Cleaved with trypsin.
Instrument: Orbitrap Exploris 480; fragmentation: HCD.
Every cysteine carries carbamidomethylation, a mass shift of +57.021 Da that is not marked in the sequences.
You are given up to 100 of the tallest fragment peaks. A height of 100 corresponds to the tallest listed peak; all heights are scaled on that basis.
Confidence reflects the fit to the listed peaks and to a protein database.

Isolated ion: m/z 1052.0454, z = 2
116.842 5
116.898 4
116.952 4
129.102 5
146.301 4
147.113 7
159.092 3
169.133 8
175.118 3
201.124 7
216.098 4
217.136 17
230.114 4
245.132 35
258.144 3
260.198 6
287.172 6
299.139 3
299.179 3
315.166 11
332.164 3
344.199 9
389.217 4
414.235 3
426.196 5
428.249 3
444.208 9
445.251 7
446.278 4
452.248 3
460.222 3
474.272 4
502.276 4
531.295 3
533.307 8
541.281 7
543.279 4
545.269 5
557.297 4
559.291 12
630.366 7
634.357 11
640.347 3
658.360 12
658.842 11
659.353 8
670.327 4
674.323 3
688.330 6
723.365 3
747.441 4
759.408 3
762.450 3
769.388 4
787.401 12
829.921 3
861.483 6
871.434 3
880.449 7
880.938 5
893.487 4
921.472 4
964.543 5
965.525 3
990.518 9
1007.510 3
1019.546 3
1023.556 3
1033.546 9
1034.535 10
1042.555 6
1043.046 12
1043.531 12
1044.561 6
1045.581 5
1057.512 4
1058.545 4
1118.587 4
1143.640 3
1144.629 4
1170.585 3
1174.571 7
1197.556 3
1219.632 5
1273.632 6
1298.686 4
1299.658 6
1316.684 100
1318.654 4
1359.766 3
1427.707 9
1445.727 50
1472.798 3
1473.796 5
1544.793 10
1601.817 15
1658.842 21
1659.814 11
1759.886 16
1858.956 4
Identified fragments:
ion	m/z
y11	1316.684
y12	1445.727
b2	245.132
y15	1658.842
a2	217.136
y16	1759.886
y14	1601.817
b6	559.291
parent-H2O^2	1043.046
b8	787.401
b7	658.360
parent-NH3^2	1043.531
int. VTGG	315.166
y11^2	658.842
y5	634.357
y13	1544.793
b3	344.199
y12-H2O	1427.707
y8	990.518
y4	533.307
int. VT	201.124
a7	630.366
y1	147.113
y16^2	880.449
b4	445.251
b6-H2O	541.281
y11-NH3	1299.658
y7	861.483
y2	260.198
y1-H2O	129.102
y10	1219.632
a5	474.272
y9	1118.587
b8-H2O	769.388
y3	446.278
b5	502.276
y6	747.441
int. TQ	230.114
y17	1858.956
y11-H2O	1298.686
y17-NH3^2	921.472
int. TGG	216.098
b7-H2O	640.347
y16-H2O^2	871.434
a8	759.408
a6	531.295
immonium W	159.092
y15^2	829.921
int. MVT	332.164
y12^2	723.365
int. VTG	258.144
Rank 1: LMVTGGVEPTQENLTSWIK [99%]
Mods: none | Bonds covered: 17 of 18 | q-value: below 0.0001